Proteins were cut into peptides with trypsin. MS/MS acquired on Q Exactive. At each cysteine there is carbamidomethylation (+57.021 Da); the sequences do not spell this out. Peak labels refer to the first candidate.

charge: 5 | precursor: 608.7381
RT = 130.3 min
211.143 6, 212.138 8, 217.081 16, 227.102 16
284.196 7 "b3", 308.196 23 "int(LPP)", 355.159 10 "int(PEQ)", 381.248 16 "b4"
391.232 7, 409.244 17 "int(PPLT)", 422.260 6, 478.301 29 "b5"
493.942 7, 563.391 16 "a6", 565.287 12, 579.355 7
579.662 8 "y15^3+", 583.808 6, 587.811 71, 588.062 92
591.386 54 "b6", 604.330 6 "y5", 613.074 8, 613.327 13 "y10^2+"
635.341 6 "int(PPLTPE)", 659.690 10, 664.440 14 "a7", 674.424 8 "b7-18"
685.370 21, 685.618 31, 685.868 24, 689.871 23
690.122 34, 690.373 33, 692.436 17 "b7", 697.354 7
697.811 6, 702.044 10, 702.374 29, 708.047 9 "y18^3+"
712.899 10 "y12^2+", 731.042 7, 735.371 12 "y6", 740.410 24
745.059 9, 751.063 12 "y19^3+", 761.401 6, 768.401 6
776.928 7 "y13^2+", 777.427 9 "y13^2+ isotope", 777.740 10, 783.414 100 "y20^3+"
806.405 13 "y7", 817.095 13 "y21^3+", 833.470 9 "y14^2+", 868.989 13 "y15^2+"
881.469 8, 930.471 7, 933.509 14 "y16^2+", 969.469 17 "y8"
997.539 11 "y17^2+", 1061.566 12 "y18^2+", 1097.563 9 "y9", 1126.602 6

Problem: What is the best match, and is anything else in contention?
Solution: LGLPPLTPEQQEALQKAKKYAMEQSIK
Certainty: 99%
Lower-ranked matches: none

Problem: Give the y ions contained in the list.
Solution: y5, y6, y7, y8, y9, y10, y12, y13, y14, y15, y16, y17, y18, y19, y20 and y21.

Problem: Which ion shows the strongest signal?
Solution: mz=783.414; ion=y20^3+; description=the last 20 residues (PEQQEALQKAKKYAMEQSIK), charge 3+

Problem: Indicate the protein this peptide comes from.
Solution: Poly(U)-binding-splicing factor PUF60 (PUF60, Q9UHX1, Homo sapiens), residues 54 to 80; it is shared, with other genes numbering 1.